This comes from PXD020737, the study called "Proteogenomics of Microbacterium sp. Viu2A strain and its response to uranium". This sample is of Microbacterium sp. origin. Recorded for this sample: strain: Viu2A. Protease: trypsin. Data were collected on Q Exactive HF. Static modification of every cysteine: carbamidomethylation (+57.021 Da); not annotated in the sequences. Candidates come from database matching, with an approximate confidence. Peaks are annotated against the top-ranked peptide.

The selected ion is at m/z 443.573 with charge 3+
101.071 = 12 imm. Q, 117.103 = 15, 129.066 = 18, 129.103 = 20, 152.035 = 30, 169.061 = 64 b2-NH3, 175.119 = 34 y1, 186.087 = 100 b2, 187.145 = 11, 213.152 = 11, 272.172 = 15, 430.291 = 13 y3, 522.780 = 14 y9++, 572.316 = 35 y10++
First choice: GQVQQAATDRVR (fairly confident)
Molecular formula: C53H93N21O19
Theoretical neutral mass: 1327.6957 Da
Share of listed intensity explained: 70%
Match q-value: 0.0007
Precursor neutral mass: 1327.697 Da